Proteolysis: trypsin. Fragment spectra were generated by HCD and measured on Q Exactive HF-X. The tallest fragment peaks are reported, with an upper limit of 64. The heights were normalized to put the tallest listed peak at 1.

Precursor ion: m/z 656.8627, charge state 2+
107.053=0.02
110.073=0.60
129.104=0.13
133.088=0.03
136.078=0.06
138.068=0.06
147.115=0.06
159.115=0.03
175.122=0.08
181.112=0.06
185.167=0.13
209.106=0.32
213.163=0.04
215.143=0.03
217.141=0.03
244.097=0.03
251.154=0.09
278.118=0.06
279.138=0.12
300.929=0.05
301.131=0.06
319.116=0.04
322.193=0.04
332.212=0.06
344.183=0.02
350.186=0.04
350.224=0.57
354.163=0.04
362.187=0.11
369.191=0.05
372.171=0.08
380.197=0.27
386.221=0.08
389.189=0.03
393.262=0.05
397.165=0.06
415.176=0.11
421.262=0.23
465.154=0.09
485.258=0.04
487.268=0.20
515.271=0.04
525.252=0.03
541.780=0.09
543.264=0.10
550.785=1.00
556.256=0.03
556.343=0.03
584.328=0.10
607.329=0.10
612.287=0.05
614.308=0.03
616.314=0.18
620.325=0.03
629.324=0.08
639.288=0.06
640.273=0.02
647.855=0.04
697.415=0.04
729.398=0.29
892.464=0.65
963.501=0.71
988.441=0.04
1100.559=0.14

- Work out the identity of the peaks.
  * 175.12 = y1
* 386.22 = y3
* 487.27 = y4
* 616.31 = y5
* 729.40 = y6
* 892.46 = y7
* 963.50 = y8
* 1100.56 = y9
* 550.79 = y9^2+
* 607.33 = y10^2+
* 213.16 = b2
* 350.22 = b3
* 421.26 = b4
* 584.33 = b5
* 697.42 = b6
* 369.19 = y3-17
* 541.78 = y9-18^2+
* 332.21 = b3-18
* 185.17 = a2
* 647.86 = precursor-18^2+
* 181.11 = int(HA-28)
* 209.11 = int(HA)
* 251.15 = int(LH)
* 322.19 = int(LHA)
* 372.17 = int(HAY)
* 485.26 = int(LHAY)
* 110.07 = immonium H
* 136.08 = immonium Y

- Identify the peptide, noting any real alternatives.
  VLHAYIETPNR, probability 99%

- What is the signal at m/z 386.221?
  m/z: 386.221 | Ion: y3 | Description: the last 3 residues (PNR), charge 1+